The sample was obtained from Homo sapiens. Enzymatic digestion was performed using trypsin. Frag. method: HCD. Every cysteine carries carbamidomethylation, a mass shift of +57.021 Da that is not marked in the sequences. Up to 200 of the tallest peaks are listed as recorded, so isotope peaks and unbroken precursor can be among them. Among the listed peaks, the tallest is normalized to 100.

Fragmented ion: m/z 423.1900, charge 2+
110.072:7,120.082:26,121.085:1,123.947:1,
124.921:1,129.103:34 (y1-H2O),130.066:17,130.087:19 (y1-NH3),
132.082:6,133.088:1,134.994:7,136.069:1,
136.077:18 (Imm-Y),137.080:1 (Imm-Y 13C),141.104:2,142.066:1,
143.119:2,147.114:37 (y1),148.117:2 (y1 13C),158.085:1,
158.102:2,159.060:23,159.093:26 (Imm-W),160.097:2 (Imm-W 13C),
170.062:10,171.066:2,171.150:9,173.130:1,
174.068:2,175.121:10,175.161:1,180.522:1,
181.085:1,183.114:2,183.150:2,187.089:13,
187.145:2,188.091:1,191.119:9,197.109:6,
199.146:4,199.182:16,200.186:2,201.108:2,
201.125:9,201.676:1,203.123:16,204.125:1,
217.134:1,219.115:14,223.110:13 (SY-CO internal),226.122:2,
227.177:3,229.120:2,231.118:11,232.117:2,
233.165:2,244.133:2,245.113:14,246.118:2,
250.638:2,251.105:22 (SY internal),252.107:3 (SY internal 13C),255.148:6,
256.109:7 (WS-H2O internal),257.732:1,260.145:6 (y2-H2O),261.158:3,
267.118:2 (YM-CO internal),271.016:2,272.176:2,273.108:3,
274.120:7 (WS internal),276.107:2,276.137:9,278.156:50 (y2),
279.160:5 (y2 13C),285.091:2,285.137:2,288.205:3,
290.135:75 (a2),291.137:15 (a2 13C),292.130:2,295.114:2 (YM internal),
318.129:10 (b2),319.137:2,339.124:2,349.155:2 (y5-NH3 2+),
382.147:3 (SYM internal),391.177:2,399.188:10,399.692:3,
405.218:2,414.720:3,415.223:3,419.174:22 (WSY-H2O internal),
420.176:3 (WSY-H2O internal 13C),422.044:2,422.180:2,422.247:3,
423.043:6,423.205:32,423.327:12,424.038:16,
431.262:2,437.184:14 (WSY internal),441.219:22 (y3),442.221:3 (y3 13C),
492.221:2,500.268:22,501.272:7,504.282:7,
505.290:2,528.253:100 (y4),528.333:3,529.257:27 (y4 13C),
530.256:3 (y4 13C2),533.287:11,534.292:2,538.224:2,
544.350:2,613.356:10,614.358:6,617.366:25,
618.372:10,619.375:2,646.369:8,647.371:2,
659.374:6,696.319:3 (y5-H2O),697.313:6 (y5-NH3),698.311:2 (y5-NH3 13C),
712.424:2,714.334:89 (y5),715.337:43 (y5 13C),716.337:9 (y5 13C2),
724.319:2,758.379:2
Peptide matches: {"MWSYMK": 0.99}
Modified residues: none; Molecular formula: C39H56N8O9S2; Calculated monoisotopic mass: 844.3612 Da; Error: +5.1 ppm; Explained intensity: 56%; Bonds covered: 5 of 5; Protein: Glutamate receptor 3 (GRIA3, P42263); Organism: Homo sapiens; Neutral mass: 844.365 Da